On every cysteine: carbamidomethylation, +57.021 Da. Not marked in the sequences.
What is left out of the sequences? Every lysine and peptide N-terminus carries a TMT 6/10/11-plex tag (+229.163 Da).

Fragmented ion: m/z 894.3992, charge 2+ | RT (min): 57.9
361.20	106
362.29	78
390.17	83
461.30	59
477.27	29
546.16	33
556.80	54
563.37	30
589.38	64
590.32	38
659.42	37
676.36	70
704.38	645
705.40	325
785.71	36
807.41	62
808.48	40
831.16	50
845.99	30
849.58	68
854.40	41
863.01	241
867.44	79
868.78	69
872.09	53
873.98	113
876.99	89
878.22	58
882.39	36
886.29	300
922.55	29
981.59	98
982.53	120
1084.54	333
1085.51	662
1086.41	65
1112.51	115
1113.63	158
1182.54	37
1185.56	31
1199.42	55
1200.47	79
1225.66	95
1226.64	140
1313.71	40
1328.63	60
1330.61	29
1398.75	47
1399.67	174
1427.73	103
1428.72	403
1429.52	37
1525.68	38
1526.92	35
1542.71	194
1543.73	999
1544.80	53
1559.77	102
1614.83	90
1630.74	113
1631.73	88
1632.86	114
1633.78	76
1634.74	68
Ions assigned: 361.20: y3 | 563.37: y5 | 807.41: y7 | 1084.54: y9 | 1199.42: y10 | 1398.75: y12 | 390.17: b1 | 461.30: b2 | 589.38: b3 | 704.38: b4 | 867.44: b5 | 981.59: b6 | 1112.51: b7 | 1225.66: b8 | 1427.73: b10 | 1542.71: b11 | 659.42: y6-NH3 | 1182.54: y10-NH3 | 849.58: b5-H2O | 1525.68: b11-NH3 | 1399.67: a10 | 886.29: parent-NH3++ | 705.40: b4 isotope | 808.48: y7 isotope
ID: CAQDYNMLSDDAR
Probability correct: 99%
PTMs: only the fixed ones
Monoisotopic mass: 1786.7817 Da
Bond coverage: 10 of 12
From protein: Little elongation complex subunit 2 (ICE2, Q659A1)
Species: Homo sapiens
Precursor neutral mass: 1786.784 Da
Stretches of unproven order: S9-D10, A12-R13

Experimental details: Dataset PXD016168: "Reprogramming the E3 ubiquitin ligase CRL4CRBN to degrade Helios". Origin (species): Homo sapiens. Recorded for this sample: run type: fraction series; strain: Jurkat; material: cells; health: T-cell acute lymphoblastic leukemia cell line; time: 4 hours; tmt channels: vehicle (DMSO) x3, ALV1 1 µM, ALV2 1 µM; fraction: 20. Cleaved with trypsin. Fragment spectra were generated by CID and measured on Orbitrap Fusion Lumos. Expect fragment mass errors of up to 0.5 m/z.